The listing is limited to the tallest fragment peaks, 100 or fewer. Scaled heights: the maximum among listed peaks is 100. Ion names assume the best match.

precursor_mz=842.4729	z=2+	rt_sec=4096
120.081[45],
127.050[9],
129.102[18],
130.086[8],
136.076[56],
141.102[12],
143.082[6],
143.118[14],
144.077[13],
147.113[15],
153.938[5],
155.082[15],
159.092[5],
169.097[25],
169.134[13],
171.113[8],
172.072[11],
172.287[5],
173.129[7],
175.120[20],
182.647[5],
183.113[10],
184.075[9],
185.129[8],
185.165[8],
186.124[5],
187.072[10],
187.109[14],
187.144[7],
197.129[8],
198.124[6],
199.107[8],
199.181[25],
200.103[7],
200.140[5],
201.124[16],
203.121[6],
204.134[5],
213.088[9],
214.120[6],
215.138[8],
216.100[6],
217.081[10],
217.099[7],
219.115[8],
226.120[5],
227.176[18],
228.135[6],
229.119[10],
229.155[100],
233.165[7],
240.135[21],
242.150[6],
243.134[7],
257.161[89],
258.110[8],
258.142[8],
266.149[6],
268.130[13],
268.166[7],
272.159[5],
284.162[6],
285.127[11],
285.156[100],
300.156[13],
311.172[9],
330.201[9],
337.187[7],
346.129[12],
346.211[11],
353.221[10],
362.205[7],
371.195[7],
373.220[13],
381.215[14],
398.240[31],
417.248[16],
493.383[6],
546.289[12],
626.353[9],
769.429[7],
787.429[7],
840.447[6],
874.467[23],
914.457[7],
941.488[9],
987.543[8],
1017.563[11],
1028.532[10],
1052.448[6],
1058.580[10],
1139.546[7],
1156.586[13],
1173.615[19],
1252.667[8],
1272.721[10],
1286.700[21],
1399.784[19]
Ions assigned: y1+ +K 147.113, y3+ +AQ 346.211, y4+ +A 417.248, y5+ +E 546.289, y7+ +QL 787.429, y8+ +S 874.467, y9+ +L 987.543, y10+ +A 1058.580, y11+ +D 1173.615, y12+ +L 1286.700, y13+ +L 1399.784, b1+ +(cam)-N 172.072, b2+ +L 285.156, b3+ +L 398.240, b5+ +LD 626.353, y1-H2O+ 129.102, y1-NH3+ 130.086, y2-NH3+ 258.142, y7-H2O+ 769.429, y11-NH3+ 1156.586, b2-NH3+ 268.130, b3-NH3+ 381.215, a1+ 144.077, a2+ 257.161, internal ALS 272.159, internal LDA 300.156, internal QLE 371.195
Best hit: (cam)-NLLLDALSQLEAAQK, 80%
Neutral mass: 1682.931 Da

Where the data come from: enzyme=trypsin. The experiment used Q Exactive HF as its mass spectrometer.